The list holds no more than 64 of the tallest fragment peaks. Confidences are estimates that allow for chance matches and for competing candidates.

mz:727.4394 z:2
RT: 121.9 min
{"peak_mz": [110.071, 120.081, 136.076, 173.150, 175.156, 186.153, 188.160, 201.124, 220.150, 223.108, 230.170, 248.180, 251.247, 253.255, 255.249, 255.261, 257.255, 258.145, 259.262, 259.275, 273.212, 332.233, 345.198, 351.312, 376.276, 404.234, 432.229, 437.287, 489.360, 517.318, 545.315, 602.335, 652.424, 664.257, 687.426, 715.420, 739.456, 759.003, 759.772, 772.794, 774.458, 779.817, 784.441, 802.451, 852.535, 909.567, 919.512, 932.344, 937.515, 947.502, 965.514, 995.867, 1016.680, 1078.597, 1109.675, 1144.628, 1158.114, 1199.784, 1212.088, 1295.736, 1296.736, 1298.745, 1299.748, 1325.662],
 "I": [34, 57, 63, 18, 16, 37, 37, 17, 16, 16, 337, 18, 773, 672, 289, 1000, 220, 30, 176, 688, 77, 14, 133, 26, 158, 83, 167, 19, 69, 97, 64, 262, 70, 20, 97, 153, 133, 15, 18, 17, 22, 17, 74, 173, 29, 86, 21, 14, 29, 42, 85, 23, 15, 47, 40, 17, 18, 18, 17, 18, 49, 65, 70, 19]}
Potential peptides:
- (tmt)-DSLGISYIK(tmt): 99%
Mods: a TMT 6/10/11-plex tag on the N-terminus and a TMT 6/10/11-plex tag on K9 | Formula: C61[13C]8H114N12[15N]2O19 | Error: +3.3 ppm | Cleavages seen: 8 of 8 | Protein's organism: Mytilus galloprovincialis | Order taken from the database: none
Annotation:
- imm(Y), 136.076
- cleaved tag, 230.170
- SLG internal, 258.145
- b1+, 345.198
- y1+, 376.276
- a2+, 404.234
- b2+, 432.229
- y2+, 489.360
- a3+, 517.318
- b3+, 545.315
- b4+, 602.335
- y3+, 652.424
- a5+, 687.426
- b5+, 715.420
- y4+, 739.456
- a6+, 774.458
- b6-H2O+, 784.441
- b6+, 802.451
- y5+, 852.535
- y6+, 909.567
- a7+, 937.515
- b7-H2O+, 947.502
- b7+, 965.514
- b8+, 1078.597
- y8+, 1109.675

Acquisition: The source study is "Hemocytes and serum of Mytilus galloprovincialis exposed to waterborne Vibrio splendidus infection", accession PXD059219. Sample organism: Mytilus galloprovincialis. The sample: run type: fraction series; material: hemocytes; tmt mix: 5 control and 5 Vibrio splendidus infected pools; fraction: high pH fraction 6. Protein digestion was performed with trypsin. Analysis was carried out on LTQ Orbitrap Elite.